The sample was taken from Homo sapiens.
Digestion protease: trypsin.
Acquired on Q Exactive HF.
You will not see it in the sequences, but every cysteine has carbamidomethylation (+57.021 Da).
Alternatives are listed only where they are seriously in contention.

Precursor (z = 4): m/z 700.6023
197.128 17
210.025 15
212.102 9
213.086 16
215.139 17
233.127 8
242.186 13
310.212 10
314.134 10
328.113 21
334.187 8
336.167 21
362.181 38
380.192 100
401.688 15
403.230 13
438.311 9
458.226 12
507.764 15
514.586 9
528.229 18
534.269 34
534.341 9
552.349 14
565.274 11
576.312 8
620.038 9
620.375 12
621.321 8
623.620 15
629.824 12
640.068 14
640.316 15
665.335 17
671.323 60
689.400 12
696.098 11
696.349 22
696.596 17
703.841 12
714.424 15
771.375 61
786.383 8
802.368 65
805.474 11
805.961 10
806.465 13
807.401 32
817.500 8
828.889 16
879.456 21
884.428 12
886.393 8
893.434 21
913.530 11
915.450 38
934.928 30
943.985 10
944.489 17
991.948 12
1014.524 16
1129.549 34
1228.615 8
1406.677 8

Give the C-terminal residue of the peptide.
Arginine, i.e. R.

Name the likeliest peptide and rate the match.
1) ELHPVLKNPDDPDTVDVIMHMLDR (high)

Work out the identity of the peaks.
int(PV) 197.13
int(NP) 212.10
int(PD) 213.09
a2 215.14
int(LK) 242.19
int(PVL) 310.21
int(PDT) 314.13
int(PDD) 328.11
int(HPV) 334.19
y5++ 336.17
b3-H2O 362.18
b3 380.19
y6++ 401.69
y3 403.23
y7++ 458.23
y8++ 507.76
y13+++ 514.59
int(PDTVD) 528.23
y4 534.27
int(PVLKN) 552.35
y9++ 565.27
b5 576.31
y16+++ 623.62
b11++ 629.82
y22++++ 640.07
y22++++ M+1 640.32
y11++ 665.34
y5 671.32
b6 689.40
precursor-H2O++++ 696.10
precursor-NH3++++ 696.35
precursor-NH3++++ M+1 696.60
y13++ 771.38
b14++ 786.38
y6 802.37
y21+++ 807.40
y14++ 828.89
b16-H2O++ 884.43
y15++ 886.39
b16++ 893.43
b8-H2O 913.53
y7 915.45
y16++ 934.93
y17++ 991.95
y8 1014.52
y9 1129.55
y10 1228.62